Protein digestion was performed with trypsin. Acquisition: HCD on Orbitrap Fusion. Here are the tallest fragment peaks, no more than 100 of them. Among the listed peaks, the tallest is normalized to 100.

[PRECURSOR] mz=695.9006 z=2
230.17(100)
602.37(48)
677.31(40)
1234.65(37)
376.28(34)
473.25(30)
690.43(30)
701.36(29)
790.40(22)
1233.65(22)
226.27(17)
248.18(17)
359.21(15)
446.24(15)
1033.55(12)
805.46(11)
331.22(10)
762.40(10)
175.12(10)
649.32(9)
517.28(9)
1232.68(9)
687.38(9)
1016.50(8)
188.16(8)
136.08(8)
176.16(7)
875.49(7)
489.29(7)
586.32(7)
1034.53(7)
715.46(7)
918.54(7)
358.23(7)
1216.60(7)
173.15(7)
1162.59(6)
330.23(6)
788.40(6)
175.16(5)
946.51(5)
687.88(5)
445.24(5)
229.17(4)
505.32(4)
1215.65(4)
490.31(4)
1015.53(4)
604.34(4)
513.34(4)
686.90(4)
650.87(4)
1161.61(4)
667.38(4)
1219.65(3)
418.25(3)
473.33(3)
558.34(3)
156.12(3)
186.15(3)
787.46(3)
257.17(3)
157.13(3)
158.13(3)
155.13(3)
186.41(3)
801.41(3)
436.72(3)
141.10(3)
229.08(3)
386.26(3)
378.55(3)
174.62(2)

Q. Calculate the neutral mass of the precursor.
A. The value is 1389.787 Da, the product of (m/z − 1.00728) and 2.

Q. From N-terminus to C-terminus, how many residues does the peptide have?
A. Residue count: 8.

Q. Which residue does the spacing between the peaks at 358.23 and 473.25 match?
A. Gap: 115.02 | Match: aspartate (D) | Residue mass: 115.03

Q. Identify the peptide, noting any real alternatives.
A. (tmt)-QDIN(deam)SLNK(tmt)
Confidence in the match: 99%
Close rivals: none

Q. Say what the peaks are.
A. y1 (376.28); y2 (490.31); y4 (690.43); y5 (805.46); y6 (918.54); y7 (1033.55); y7²⁺ (517.28); b1 (358.23); b2 (473.25); b4 (701.36); b5 (788.40); b7 (1015.53); y5-H2O (787.46); a1 (330.23); a3 (558.34); p-H2O²⁺ (686.90); p-NH3²⁺ (687.38); intact tag (230.17)

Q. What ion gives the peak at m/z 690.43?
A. m/z 690.43 is labelled y4, which refers to the last 4 residues (SLNK), charge 1+.

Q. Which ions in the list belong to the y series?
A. y1, y2, y4, y5, y6 and y7.